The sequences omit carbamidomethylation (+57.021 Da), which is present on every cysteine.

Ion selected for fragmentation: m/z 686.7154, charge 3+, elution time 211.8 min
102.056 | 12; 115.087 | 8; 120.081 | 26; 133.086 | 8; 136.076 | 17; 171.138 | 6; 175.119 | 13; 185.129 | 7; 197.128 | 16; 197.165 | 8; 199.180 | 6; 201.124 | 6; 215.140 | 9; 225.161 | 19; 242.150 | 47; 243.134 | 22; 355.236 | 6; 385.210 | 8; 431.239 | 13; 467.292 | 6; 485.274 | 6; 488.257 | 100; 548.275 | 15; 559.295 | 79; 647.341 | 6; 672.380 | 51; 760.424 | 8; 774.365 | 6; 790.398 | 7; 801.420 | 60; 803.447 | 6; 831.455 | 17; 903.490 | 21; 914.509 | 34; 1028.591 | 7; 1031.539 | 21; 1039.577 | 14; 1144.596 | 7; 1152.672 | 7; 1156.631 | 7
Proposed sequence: AAVIEYLAAEILELAGNAAR
ID confidence: 0.99
Other contenders: -
Mods: none
Precursor mass error: +4.2 ppm
Matched intensity: 74%
Neutral mass: 2057.124 Da
Explained peaks:
- y1, 175.119
- y4, 431.239
- y5, 488.257
- y6, 559.295
- y7, 672.380
- y8, 801.420
- y9, 914.509
- y11, 1156.631
- b3, 242.150
- b4, 355.236
- b6, 647.341
- b7, 760.424
- b8, 831.455
- b10, 1031.539
- a2, 115.087
- int LA, 185.129
- int IE-CO, 215.140
- int IE, 243.134
- int LAAE, 385.210
- immonium E, 102.056
- immonium Y, 136.076

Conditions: In terms of species, the sample is from Homo sapiens. The sample: material: prostate tissue, FFPE radical prostatectomy; extract: whole cell protein extract, FASP digest; method: super-SILAC spike-in, SAX fractionation, Q Exactive. Fragmented using HCD.